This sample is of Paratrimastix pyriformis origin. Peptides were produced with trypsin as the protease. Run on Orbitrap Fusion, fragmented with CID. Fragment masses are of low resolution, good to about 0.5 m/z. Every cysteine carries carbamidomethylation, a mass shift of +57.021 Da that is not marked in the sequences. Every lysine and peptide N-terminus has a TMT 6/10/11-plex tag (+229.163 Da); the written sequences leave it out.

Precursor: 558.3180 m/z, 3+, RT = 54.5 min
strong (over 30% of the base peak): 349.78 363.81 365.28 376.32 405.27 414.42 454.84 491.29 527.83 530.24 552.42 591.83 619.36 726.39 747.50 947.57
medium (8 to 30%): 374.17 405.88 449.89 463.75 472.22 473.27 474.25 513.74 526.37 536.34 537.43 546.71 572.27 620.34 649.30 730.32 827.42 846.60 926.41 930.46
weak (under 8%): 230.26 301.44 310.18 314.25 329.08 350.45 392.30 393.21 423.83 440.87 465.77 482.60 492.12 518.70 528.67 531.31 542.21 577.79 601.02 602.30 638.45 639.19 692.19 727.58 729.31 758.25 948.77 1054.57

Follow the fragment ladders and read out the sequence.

In neutral form, the 3+ precursor at m/z 558.3180 has a mass of 1671.932 Da.

y series | from C-terminus | start H2O + H+ (19.018):
y1 376.32: +357.30 = K(+229.16)
y2 491.29: +114.97 = D
y3 619.36: +128.07 = Q
y4 747.50: +128.14 = Q
y5 846.60: +99.10 = V
y6 947.57: +100.97 = T
Step from the final y ion to the whole peptide (MH+): 725.37 = residues not identified by this step

The b series is read from the N-terminus and starts from a proton (1.007):
b2 530.24: +529.23 = perhaps H + Y, or N + W, after taking off the terminal +229.16 (order unknown)
b4 726.39: +196.15 = perhaps P + V (order unknown)
b5 827.42: +101.03 = T
b6 926.41: +98.99 = V
b7 1054.57: +128.16 = Q
Subtract the last b ion from the whole peptide (MH+, less water): 600.36 = residues not identified by this step

These steps get as far as <529.23><196.15>TVQQDK, leaving the gaps open.

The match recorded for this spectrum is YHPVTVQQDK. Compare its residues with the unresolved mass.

(tmt)-YH weighs 529.285, for the gap of 529.23.
PV weighs 196.121, for the gap of 196.15.
Total: 1671.935 Da calculated, 1671.932 Da from the precursor.

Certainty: 0.99
Explained peaks: 310.18: y3++ | 314.25: b3++ | 363.81: b4++ | 365.28: a1+ | 374.17: y4++ | 376.32: y1+ | 405.27: b5-H2O++ | 414.42: b5++ | 423.83: y5++ | 454.84: b6-H2O++ | 463.75: b6++ | 474.25: y6++ or y2-NH3+ | 491.29: y2+ | 492.12: y2+ isotope | 527.83: b7++ | 530.24: b2+ | 531.31: b2+ isotope | 552.42: precursor-H2O+++ | 572.27: y8++ | 591.83: b8++ | 602.30: y3-NH3+ | 619.36: y3+ | 620.34: y3+ isotope | 649.30: b9++ | 726.39: b4+ | 727.58: b4+ isotope | 729.31: y4-H2O+ | 730.32: y4-NH3+ | 747.50: y4+ | 827.42: b5+ | 846.60: y5+ | 926.41: b6+ | 930.46: y6-NH3+ | 947.57: y6+ | 1054.57: b7+